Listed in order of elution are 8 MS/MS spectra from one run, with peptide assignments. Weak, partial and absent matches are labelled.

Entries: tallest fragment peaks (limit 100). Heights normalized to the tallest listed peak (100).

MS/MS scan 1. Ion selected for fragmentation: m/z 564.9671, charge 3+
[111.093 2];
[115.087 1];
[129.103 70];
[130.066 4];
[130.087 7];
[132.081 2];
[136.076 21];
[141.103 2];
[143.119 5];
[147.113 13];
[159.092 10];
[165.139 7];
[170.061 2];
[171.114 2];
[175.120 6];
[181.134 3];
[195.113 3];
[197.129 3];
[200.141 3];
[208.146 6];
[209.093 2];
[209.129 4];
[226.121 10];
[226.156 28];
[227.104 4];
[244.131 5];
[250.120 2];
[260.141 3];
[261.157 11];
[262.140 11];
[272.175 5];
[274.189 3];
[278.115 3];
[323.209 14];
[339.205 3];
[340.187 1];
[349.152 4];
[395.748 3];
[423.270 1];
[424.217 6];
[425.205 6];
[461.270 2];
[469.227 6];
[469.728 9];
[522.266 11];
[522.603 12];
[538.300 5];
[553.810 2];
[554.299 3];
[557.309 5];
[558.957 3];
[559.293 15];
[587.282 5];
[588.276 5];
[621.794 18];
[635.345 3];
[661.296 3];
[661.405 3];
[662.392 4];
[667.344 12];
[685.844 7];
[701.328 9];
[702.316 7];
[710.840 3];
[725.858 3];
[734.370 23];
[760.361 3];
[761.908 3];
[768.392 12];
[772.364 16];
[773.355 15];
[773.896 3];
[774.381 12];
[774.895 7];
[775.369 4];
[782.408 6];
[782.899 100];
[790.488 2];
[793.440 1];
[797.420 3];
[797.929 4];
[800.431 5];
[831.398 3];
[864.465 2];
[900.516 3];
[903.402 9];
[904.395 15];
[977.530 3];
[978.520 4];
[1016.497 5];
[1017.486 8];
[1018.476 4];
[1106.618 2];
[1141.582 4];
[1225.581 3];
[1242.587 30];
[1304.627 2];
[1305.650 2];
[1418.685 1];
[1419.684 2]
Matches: {"KPPKPQ[Deamidated]LMANYYNK": "almost certain"}
Neutral mass: 1691.879 Da
Annotated peaks:
- 782.90: y13²⁺
- 129.10: y1-H2O
- 1242.59: y10
- 226.16: b2
- 734.37: y12²⁺
- 136.08: immonium Y
- 621.79: y10²⁺
- 772.36: y6
- 559.29: p-NH3³⁺
- 323.21: b3
- 147.11: y1
- 774.38: y13-NH3²⁺
- 522.60: y13³⁺ 13C
- 261.16: y2
- 522.27: y13³⁺
- 701.33: y5
- 903.40: y7
- 130.09: y1-NH3
- 685.84: y11²⁺
- 208.15: b2-H2O
- 424.22: y3
- 587.28: y4
- 244.13: y2-NH3
- 1016.50: y8
- 662.39: int(PPKPQ[Deamidated]L)
- 349.15: int(ANY)
- 227.10: int(PQ[Deamidated])
- 209.13: b2-NH3
- 635.35: b11²⁺
- 278.12: int(NY)
- 773.90: b13²⁺
- 558.96: p-H2O³⁺
- 195.11: int(PP)
- 395.75: b7²⁺
- 725.86: y12-NH3²⁺
- 339.21: b6²⁺
- 461.27: b8²⁺
- 250.12: int(NY-CO)
- 1106.62: b10
- 790.49: b7
- 553.81: b10²⁺
- 340.19: int(PQ[Deamidated]L)

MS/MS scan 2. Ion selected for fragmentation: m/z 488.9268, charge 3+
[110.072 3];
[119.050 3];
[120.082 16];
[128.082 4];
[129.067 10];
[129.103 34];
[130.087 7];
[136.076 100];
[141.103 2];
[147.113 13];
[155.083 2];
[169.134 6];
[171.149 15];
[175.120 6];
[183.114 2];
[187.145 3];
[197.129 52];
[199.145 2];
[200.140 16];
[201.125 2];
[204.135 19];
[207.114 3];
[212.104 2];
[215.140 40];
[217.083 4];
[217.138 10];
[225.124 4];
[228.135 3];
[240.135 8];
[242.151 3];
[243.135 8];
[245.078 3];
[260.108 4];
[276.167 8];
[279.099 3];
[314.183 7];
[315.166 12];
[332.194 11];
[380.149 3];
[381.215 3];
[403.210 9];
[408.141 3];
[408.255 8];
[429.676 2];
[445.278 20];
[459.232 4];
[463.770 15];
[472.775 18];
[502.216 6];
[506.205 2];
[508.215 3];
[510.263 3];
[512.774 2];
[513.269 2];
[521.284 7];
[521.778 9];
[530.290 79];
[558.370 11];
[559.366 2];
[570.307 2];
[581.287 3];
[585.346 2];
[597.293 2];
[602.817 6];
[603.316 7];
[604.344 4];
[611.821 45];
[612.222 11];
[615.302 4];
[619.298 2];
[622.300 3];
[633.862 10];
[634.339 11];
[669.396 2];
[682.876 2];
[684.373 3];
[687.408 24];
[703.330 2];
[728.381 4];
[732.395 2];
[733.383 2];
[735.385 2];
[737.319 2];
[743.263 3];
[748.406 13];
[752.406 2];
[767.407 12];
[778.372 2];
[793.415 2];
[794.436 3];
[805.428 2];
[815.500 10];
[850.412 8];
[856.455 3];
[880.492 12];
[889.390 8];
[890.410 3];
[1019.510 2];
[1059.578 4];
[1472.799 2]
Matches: {"EIYN[Deamidated]EKELLQGK": "almost certain"}
Neutral mass: 1463.759 Da
Annotated peaks:
- 136.08: immonium Y
- 530.29: y9²⁺
- 611.82: y10²⁺
- 215.14: a2
- 129.10: y1-H2O
- 687.41: y6
- 445.28: y4
- 204.14: y2
- 472.78: y8²⁺
- 463.77: y8-H2O²⁺
- 147.11: y1
- 315.17: y3-NH3
- 332.19: y3
- 558.37: y5
- 815.50: y7
- 521.78: y9-NH3²⁺
- 408.26: y7²⁺
- 243.14: b2
- 889.39: b7-H2O
- 603.32: y10-NH3²⁺
- 521.28: y9-H2O²⁺
- 130.09: y1-NH3
- 314.18: y3-H2O
- 502.22: int(N[Deamidated]EKE)
- 602.82: y10-H2O²⁺
- 217.08: int(N[Deamidated]E-CO)
- 225.12: b2-H2O
- 1059.58: y9
- 279.10: int(YN[Deamidated])
- 245.08: int(N[Deamidated]E)
- 408.14: int(YN[Deamidated]E)
- 242.15: int(LQ)
- 669.40: y6-H2O
- 778.37: b6

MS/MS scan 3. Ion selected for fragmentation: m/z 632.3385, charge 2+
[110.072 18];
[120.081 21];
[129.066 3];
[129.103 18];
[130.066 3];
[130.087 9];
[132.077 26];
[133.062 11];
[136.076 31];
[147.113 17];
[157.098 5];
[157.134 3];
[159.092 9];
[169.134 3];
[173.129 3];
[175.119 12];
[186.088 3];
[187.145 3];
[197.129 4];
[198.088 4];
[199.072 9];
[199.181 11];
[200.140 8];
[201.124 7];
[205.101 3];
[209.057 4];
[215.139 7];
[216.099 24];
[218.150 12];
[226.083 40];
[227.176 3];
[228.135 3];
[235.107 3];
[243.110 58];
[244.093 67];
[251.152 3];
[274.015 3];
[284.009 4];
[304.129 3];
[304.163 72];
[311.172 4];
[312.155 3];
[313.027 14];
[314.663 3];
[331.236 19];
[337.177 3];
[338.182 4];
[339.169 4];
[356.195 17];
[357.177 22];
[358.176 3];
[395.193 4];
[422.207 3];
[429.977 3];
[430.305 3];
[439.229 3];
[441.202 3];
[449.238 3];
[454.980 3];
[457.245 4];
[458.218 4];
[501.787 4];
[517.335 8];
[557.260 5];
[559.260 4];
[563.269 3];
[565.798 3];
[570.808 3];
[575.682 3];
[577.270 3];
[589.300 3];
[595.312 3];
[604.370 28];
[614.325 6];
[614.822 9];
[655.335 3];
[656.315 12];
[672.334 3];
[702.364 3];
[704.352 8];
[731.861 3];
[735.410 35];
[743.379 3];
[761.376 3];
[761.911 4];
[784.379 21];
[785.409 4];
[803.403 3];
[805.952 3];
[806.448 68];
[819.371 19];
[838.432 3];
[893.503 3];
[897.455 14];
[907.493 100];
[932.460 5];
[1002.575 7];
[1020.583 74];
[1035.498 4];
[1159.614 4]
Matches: {"NQLTAMSSVLAK selected as M+1": "highly likely"}
Neutral mass: 1262.662 Da (M+1 peak)
Annotated peaks:
- 907.49: y9
- 1020.58: y10
- 806.45: y8
- 243.11: b2
- 226.08: b2-NH3
- 735.41: y7
- 604.37: y6
- 331.24: y3
- 129.10: y1-H2O
- 356.20: b3
- 147.11: y1
- 218.15: y2
- 130.09: y1-NH3
- 517.34: y5
- 200.14: y2-H2O
- 201.12: y2-NH3
- 215.14: int(LT)
- 1002.58: y10-H2O
- 932.46: b9
- 457.25: b4
- 501.79: y10-H2O²⁺
- 339.17: b3-NH3
- 338.18: b3-H2O
- 197.13: int(LT-H2O)
- 187.15: int(LT-CO)
- 430.31: y4
- 439.23: b4-H2O

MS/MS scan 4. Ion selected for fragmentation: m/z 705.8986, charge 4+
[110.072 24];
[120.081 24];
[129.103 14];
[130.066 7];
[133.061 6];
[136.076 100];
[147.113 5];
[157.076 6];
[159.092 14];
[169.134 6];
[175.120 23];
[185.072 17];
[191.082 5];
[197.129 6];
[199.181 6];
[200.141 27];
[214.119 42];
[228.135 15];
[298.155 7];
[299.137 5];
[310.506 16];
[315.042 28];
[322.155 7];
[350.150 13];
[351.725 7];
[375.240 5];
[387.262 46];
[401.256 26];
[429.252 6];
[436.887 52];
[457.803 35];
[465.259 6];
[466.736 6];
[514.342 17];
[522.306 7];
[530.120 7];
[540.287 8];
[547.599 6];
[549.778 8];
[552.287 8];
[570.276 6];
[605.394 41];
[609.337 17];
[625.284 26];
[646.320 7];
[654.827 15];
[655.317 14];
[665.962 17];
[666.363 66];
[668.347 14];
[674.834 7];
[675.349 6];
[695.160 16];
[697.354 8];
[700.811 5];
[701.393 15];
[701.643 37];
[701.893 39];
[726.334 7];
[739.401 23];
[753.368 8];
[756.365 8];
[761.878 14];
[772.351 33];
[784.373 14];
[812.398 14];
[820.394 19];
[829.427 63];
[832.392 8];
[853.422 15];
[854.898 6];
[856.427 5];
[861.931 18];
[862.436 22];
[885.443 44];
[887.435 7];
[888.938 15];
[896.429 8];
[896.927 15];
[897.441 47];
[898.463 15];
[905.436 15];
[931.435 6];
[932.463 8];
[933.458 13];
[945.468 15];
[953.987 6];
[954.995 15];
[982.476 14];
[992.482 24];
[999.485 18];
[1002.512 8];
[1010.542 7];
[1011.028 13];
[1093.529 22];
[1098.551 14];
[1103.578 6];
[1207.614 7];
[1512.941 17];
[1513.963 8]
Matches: {"VVRLHPVILASIVDSYERRNEGAAR": "highly likely"}
Neutral mass: 2819.565 Da
Annotated peaks:
- 136.08: immonium Y
- 436.89: y11³⁺
- 897.44: y16²⁺
- 605.39: b5
- 701.89: p-NH3⁴⁺ 13C
- 701.64: p-NH3⁴⁺
- 457.80: b8²⁺
- 401.26: b7²⁺
- 110.07: immonium H
- 175.12: y1
- 739.40: y20³⁺
- 862.44: y15²⁺ 13C
- 861.93: y15²⁺
- 514.34: b9²⁺
- 1512.94: b14
- 310.51: y8³⁺
- 888.94: y16-NH3²⁺
- 701.39: p-H2O⁴⁺
- 654.83: y11²⁺
- 945.47: y17-NH3²⁺
- 853.42: y15-NH3²⁺
- 761.88: y13²⁺
- 756.37: y7-NH3
- 753.37: y13-NH3²⁺
- 1010.54: y18²⁺
- 646.32: y11-NH3²⁺
- 351.73: b6²⁺
- 953.99: y17²⁺
- 465.26: y8²⁺

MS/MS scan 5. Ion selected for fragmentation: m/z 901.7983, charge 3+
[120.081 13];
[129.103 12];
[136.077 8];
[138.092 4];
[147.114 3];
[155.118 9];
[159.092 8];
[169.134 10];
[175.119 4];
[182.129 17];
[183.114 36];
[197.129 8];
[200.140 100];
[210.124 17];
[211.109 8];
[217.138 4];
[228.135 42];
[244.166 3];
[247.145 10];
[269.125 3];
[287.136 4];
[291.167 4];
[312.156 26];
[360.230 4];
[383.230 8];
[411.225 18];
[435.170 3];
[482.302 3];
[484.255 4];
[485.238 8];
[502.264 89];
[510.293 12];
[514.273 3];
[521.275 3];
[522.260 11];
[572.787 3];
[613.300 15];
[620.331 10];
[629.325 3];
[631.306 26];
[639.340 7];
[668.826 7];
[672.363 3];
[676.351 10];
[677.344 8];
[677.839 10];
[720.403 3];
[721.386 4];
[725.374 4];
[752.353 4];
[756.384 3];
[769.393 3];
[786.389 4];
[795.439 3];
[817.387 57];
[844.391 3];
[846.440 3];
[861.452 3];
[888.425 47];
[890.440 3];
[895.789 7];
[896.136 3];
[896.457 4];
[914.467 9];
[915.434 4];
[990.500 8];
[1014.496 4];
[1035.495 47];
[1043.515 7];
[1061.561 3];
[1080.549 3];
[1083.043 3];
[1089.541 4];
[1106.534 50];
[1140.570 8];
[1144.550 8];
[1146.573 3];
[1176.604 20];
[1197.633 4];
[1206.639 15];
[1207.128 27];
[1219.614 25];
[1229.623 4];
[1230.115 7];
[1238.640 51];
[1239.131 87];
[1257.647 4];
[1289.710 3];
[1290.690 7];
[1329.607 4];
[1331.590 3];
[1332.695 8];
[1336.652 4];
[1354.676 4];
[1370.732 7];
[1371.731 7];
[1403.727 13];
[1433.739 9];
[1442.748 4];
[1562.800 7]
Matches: {"QVPVDVVEM[Oxidation]KETIIAFAWEPNGSK": "almost certain"}
Neutral mass: 2702.373 Da
Annotated peaks:
- 200.14: a2
- 502.26: y5
- 1239.13: y22²⁺ 13C
- 817.39: y7
- 1238.64: y22²⁺
- 1106.53: y10
- 1035.50: y9
- 888.43: y8
- 228.14: b2
- 1207.13: b21²⁺
- 312.16: int(PVD)
- 631.31: y6
- 1219.61: y11
- 411.23: int(VPVD)
- 210.12: b2-H2O
- 1206.64: y22-CH4SO²⁺
- 613.30: y6-H2O
- 120.08: immonium F
- 129.10: y1-H2O
- 510.29: int(PVDVV)
- 522.26: b5-NH3
- 169.13: int(VP-CO)
- 677.84: b12-NH3²⁺
- 1433.74: y13
- 677.34: b12-H2O²⁺
- 159.09: immonium W
- 485.24: y5-NH3
- 211.11: b2-NH3
- 1332.70: y12
- 1140.57: y20²⁺
- 197.13: int(VP)
- 895.79: p-H2O³⁺
- 639.34: int(PVDVVE)
- 1562.80: y14
- 1230.12: y22-NH3²⁺
- 291.17: y3
- 484.26: y5-H2O
- 1229.62: y22-H2O²⁺
- 1354.68: b12-NH3
- 147.11: y1
- 720.40: b7-NH3
- 269.13: int(PNG)
- 521.28: b5-H2O
- 896.14: p-NH3³⁺
- 1083.04: y19²⁺

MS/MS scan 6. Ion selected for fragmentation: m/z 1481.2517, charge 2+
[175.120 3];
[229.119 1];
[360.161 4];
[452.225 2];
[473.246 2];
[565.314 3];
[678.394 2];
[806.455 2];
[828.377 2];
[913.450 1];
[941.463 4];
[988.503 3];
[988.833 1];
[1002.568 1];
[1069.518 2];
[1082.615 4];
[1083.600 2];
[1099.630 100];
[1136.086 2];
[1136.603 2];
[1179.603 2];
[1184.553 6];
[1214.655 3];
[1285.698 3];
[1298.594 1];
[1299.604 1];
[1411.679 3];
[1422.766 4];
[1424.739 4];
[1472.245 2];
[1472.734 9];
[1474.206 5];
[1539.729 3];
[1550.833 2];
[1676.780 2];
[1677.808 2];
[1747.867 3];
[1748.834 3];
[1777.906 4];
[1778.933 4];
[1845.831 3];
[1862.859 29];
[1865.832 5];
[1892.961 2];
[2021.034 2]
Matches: {"DLMLMSHLQDNIQHADPPVQILYNR": "almost certain"}
Neutral mass: 2960.489 Da
Annotated peaks:
- 1099.63: y9
- 1862.86: b16
- 1472.73: p-NH3²⁺
- 1184.55: b10
- 941.46: b8
- 1082.62: y9-NH3
- 1422.77: y12
- 360.16: b3
- 565.31: y4
- 1411.68: b12
- 1214.66: y10
- 1539.73: b13
- 1845.83: b16-NH3
- 175.12: y1
- 1285.70: y11
- 1472.25: p-H2O²⁺
- 2021.03: y17
- 1069.52: b9
- 828.38: b7
- 678.39: y5
- 1676.78: b14
- 806.46: y6
- 1892.96: y16
- 1550.83: y13
- 452.23: y3
- 1179.60: y20²⁺
- 1136.09: y19²⁺
- 473.25: b4
- 1299.60: b11 13C
- 1002.57: y8
- 1298.59: b11
- 229.12: b2

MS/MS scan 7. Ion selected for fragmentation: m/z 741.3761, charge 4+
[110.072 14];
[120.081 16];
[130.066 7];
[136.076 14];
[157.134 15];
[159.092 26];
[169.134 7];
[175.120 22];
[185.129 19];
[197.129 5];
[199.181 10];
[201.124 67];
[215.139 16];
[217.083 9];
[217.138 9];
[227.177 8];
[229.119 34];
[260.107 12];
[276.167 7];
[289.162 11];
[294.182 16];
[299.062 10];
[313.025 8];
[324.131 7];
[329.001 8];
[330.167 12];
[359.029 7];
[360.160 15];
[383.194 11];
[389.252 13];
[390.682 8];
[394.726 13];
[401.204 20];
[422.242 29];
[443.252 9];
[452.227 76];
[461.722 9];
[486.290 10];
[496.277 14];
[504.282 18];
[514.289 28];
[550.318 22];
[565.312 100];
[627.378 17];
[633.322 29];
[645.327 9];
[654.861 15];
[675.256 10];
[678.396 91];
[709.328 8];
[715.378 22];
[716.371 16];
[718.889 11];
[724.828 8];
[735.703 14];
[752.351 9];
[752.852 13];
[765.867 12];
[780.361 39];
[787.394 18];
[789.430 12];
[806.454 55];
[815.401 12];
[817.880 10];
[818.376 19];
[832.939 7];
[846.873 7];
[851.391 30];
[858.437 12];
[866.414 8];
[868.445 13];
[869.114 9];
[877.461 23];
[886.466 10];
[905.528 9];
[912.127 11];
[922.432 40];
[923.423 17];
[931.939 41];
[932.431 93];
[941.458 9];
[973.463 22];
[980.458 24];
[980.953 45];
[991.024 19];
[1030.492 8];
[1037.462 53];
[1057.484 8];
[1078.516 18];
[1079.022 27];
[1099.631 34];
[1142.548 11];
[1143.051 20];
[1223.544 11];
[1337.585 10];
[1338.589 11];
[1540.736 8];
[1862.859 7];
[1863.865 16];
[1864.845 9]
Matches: {"DLMLMSHLQDNIQHADPPVQILYNR selected as M+1": "more likely than not", "DLMLMSHLQDNIQ[Deamidated]HADPPVQILYNR": "less likely"}
Either deamidation, or the instrument picked a heavier isotope.
Neutral mass: 2961.475 Da (M+1 peak)
Annotated peaks (best match):
- 565.31: y4
- 678.40: y5
- 452.23: y3
- 201.12: a2
- 806.45: y6
- 980.95: b17²⁺ 13C
- 931.94: b16²⁺
- 229.12: b2
- 1099.63: y9
- 422.24: int(PPVQ)
- 1079.02: b19²⁺ 13C
- 980.46: b17²⁺
- 175.12: y1
- 550.32: y9²⁺
- 1143.05: b20²⁺ 13C
- 1078.52: b19²⁺
- 923.42: b16-NH3²⁺
- 1863.87: b16 13C
- 294.18: int(PPV)
- 360.16: b3
- 136.08: immonium Y
- 110.07: immonium H
- 789.43: y6-NH3
- 1142.55: b20²⁺
- 289.16: y2
- 905.53: y7
- 941.46: b8
- 324.13: int(HAD)
- 1862.86: b16
Apparently also in the isolation window: LASEILMQNWDAAM[Oxidation]EDLTR/3 at m/z 741.69, with b2 185.13, y2 276.17, y3 389.25, b4 401.20, y4 504.28, b5 514.29, b6 627.38, y5 633.32, y6 780.36, y7 851.39, y8 922.43, y9 1037.46, y10 1223.54, y11 1337.59

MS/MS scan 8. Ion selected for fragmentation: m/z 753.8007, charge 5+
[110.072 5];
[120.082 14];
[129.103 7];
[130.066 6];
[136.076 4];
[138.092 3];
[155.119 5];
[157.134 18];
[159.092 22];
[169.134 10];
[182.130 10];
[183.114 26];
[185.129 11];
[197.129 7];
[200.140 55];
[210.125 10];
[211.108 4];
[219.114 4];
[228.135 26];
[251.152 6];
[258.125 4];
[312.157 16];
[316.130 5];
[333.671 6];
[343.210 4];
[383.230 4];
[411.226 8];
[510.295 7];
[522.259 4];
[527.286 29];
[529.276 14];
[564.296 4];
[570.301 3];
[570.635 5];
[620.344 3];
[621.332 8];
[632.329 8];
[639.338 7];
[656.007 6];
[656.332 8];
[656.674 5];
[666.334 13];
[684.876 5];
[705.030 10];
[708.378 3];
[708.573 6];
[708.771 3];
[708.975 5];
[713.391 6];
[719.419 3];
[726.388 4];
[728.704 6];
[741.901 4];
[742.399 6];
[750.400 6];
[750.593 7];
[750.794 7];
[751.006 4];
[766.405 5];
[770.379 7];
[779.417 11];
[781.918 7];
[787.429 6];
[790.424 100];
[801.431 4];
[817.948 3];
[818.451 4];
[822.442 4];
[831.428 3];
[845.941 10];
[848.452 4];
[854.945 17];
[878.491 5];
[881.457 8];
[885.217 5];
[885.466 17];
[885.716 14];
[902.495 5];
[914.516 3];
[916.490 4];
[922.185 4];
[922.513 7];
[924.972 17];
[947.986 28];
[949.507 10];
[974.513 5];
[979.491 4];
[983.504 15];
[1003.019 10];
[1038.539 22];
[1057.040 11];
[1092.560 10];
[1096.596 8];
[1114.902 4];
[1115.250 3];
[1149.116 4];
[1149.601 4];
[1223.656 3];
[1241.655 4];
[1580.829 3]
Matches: {"QVPVDVVEMKETIIAFAWEPNGSKFAVLHGEAPR": "almost certain"}
Neutral mass: 3763.967 Da
Annotated peaks:
- 790.42: y15²⁺
- 200.14: a2
- 527.29: y15³⁺
- 947.99: y17²⁺
- 228.14: b2
- 159.09: immonium W
- 157.13: int(IA-CO)
- 854.95: y16²⁺
- 312.16: int(PVD)
- 983.50: y18²⁺
- 529.28: y5
- 120.08: immonium F
- 666.33: y6
- 779.42: y7
- 185.13: int(IA)
- 1057.04: y19²⁺
- 169.13: int(VP-CO)
- 1092.56: y20²⁺
- 845.94: y16-H2O²⁺
- 210.13: b2-H2O
- 705.03: y19³⁺
- 411.23: int(VPVD)
- 632.33: y17³⁺
- 1096.60: y10
- 621.33: b6-NH3
- 639.34: int(PVDVVE)
- 781.92: y15-NH3²⁺
- 510.30: int(PVDVV)
- 197.13: int(VP)
- 728.70: y20³⁺
- 656.01: y18³⁺
- 742.40: y14²⁺ 13C
- 333.67: y6²⁺
- 708.57: y32⁵⁺ 13C
- 750.40: p-NH3⁵⁺
- 251.15: int(LH)
- 316.13: int(WE)
- 708.98: y32⁵⁺ 13C3
- 570.64: y16³⁺ 13C
- 684.88: y13²⁺
- 766.41: y21³⁺
- 878.49: y8
- 110.07: immonium H
- 343.21: y3
- 258.13: int(AW)
- 741.90: y14²⁺
- 219.11: int(AF)
- 979.49: b9-H2O
- 211.11: b2-NH3
- 818.45: b15-H2O²⁺ 13C
- 522.26: b5-NH3
- 848.45: b8-H2O
- 708.38: y32⁵⁺
- 570.30: y16³⁺
- 719.42: b7-H2O
- 817.95: b15-H2O²⁺
- 620.34: b6-H2O
- 708.77: y32⁵⁺ 13C2

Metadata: Derived from Homo sapiens. Digested with trypsin. Fragmentation | HCD.